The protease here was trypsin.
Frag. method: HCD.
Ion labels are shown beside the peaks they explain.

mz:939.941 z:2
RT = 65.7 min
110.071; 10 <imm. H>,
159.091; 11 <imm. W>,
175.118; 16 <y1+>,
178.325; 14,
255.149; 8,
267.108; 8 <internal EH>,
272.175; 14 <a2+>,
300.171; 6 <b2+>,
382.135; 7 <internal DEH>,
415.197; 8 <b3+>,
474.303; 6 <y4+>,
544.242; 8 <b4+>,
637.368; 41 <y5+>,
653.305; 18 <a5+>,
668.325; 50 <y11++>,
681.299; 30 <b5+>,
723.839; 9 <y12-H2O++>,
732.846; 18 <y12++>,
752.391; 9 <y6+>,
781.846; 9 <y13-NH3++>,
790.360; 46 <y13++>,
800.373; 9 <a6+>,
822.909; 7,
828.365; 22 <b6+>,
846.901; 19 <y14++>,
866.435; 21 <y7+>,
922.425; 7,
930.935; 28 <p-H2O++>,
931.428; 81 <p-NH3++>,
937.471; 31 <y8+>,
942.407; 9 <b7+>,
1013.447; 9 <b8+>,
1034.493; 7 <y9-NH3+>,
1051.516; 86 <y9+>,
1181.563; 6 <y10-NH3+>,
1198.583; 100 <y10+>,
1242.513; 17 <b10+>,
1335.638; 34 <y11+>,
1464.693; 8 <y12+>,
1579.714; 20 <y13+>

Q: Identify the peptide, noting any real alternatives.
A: WLDEHFNANDYSIVR
Assignment confidence: 99%
Next best: none

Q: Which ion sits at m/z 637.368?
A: The signal at m/z 637.368 corresponds to y5+, namely the last 5 residues (YSIVR), charge 1+.

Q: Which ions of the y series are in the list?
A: y1, y4, y5, y6, y7, y8, y9, y10, y11, y12, y13 and y14.

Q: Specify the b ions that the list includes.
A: b2, b3, b4, b5, b6, b7, b8 and b10.

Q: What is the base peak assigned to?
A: The peak at m/z 1198.583 is the ion y10+, which here means the last 10 residues (FNANDYSIVR), charge 1+.